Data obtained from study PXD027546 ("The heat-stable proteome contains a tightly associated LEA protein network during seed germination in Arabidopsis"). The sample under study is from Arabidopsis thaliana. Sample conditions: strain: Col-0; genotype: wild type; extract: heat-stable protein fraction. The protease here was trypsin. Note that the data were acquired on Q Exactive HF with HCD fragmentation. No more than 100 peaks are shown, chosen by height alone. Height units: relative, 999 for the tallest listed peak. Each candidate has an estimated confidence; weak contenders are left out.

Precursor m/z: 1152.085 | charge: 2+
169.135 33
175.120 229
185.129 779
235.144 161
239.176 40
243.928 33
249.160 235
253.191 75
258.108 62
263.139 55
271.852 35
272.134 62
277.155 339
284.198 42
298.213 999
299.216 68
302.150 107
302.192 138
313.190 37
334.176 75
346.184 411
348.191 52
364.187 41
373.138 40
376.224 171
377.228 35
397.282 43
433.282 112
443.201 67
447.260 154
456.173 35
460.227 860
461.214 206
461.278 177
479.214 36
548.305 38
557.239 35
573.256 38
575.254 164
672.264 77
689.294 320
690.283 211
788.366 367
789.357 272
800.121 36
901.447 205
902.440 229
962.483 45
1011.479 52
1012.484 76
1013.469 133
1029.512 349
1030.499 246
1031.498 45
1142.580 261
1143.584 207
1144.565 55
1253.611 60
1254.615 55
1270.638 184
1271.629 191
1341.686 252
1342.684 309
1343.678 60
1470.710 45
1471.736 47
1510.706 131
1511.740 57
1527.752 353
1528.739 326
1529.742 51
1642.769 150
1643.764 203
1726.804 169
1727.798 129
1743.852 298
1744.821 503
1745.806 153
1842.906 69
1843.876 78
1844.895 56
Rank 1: AILYVTDGEAQIQIVNDNGNR, confident, 99%
PTMs: none | Formula: C98H159N29O35 | Matched intensity: 72% | Bond coverage: 18 of 20 | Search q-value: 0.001 | Neutral mass: 2302.155 Da | Peptide ends: one end was not made by the enzyme | Residues whose order the peaks leave open: A1-I2, G19-N20
Peaks accounted for:
mz,ion
175.120,y1+
346.184,y3+
460.227,y4+
575.254,y5+
689.294,y6+
788.366,y7+
901.447,y8+
1029.512,y9+
1142.580,y10+
1270.638,y11+
1341.686,y12+
1470.710,y13+
1527.752,y14+
1642.769,y15+
1743.852,y16+
1842.906,y17+
185.129,b2+
298.213,b3+
461.278,b4+
962.483,b9+
272.134,y2-NH3+
443.201,y4-NH3+
557.239,y5-H2O+
672.264,y6-NH3+
1011.479,y9-H2O+
1012.484,y9-NH3+
1253.611,y11-NH3+
1510.706,y14-NH3+
1726.804,y16-NH3+
1144.565,b11-NH3+
433.282,a4+
235.144,internal YV-CO
249.160,internal LY-CO
258.108,internal GEA
263.139,internal YV
277.155,internal LY
364.187,internal YVT
373.138,internal DGEA
376.224,internal LYV
479.214,internal YVTD
299.216,b3+ M+1
377.228,internal LYV M+1
1143.584,y10+ M+1
1254.615,y11-NH3+ M+1
1342.684,y12+ M+1
1343.678,y12+ M+2
1643.764,y15+ M+1
1727.798,y16-NH3+ M+1